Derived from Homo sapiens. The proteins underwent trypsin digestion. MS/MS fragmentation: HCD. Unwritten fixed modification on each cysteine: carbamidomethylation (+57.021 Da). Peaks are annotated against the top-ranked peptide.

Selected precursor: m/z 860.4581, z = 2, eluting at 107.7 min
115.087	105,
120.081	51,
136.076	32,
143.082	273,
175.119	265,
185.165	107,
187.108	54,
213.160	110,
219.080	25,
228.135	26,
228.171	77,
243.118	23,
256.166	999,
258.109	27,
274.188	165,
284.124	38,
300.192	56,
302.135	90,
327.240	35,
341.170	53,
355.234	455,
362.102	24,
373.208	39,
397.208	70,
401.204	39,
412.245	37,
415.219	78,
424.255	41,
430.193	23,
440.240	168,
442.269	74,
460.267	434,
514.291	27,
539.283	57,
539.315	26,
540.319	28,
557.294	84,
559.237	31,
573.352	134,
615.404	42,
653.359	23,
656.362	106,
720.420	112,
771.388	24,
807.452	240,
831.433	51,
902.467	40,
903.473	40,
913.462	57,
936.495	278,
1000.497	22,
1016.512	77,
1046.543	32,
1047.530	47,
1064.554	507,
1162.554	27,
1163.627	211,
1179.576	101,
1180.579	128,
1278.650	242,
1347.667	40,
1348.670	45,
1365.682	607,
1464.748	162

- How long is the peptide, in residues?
  14 amino acid residues.

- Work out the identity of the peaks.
  175.119 y1; 274.188 y2; 460.267 y3; 573.352 y4; 720.420 y5; 807.452 y6; 936.495 y7; 1064.554 y8; 1163.627 y9; 1278.650 y10; 1365.682 y11; 1464.748 y12; 143.082 b1; 256.166 b2; 355.234 b3; 442.269 b4; 557.294 b5; 656.362 b6; 913.462 b8; 1000.497 b9; 1046.543 y8-H2O; 1047.530 y8-NH3; 1347.667 y11-H2O; 424.255 b4-H2O; 539.283 b5-H2O; 115.087 a1; 228.171 a2; 327.240 a3; 185.165 internal-IV-CO; 187.108 internal-VS; 213.160 internal-IV; 228.135 internal-VQ; 258.109 internal-QE; 284.124 internal-VSD-H2O; 300.192 internal-IVS; 302.135 internal-VSD; 401.204 internal-VSDV; 415.219 internal-IVSD; 430.193 internal-SDVQ; 120.081 imm(F); 1348.670 y11-H2O+i

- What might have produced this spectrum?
    [Carbamyl]-VIVSDVQESFIWVR	99%

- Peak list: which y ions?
  y1, y2, y3, y4, y5, y6, y7, y8, y9, y10, y11 and y12.

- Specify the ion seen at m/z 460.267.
  At m/z 460.267: y3, corresponding to the last 3 residues (WVR), charge 1+.